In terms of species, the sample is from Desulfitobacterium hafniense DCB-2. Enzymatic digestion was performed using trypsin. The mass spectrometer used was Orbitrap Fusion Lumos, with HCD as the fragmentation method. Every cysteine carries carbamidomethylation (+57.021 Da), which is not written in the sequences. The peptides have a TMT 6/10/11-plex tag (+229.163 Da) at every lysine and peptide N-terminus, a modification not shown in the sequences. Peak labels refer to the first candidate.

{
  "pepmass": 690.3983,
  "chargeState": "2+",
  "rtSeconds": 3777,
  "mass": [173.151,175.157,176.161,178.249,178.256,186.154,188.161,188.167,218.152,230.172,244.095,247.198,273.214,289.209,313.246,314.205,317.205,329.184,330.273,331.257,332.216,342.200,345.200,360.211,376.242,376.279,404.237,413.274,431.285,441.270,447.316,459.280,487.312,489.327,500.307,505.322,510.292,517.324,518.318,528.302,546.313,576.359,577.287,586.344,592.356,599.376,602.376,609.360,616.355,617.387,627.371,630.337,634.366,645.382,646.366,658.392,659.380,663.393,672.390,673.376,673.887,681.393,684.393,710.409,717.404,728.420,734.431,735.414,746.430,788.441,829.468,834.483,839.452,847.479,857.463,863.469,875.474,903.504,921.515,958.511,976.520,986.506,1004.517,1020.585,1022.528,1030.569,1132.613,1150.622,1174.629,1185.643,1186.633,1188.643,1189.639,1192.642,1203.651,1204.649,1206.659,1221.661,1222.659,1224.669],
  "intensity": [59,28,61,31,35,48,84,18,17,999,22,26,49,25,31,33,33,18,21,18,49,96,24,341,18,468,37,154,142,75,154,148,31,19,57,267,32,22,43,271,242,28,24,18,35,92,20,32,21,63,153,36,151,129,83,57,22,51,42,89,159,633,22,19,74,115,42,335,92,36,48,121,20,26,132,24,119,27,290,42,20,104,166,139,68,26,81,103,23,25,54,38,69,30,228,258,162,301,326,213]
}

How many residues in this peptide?
9 amino acid residues.

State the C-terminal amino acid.
Lysine, K.

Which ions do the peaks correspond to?
  376.28 y_1 +K
  505.32 y_2 +E
  592.36 y_3 +S
  663.39 y_4 +A
  734.43 y_5 +A
  863.47 y_6 +Q(+0.98)
  317.21 b_1 +S
  404.24 b_2 +S
  517.32 b_3 +L
  646.37 b_4 +Q(+0.98)
  717.40 b_5 +A
  788.44 b_6 +A
  875.47 b_7 +S
  1004.52 b_8 +E
  487.31 y_2-H2O
  645.38 y_4-H2O
  857.46 b_7-H2O
  986.51 b_8-H2O
  289.21 a_1
  376.24 a_2
  489.33 a_3
  847.48 a_7
  976.52 a_8
  681.39 precursor-H2O²⁺
  230.17 tag ion

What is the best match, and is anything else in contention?
1. SSLQ(+0.98)AASEK (fairly confident)

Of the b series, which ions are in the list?
b1, b2, b3, b4, b5, b6, b7 and b8.

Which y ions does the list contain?
y1, y2, y3, y4, y5 and y6.

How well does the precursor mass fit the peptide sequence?
Error in ppm: +8.0 (calculated m/z 690.3928).

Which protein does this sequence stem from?
Putative cell wall binding repeat 2-containing protein (Dhaf_4482, B8FWI5), residues 380 to 388.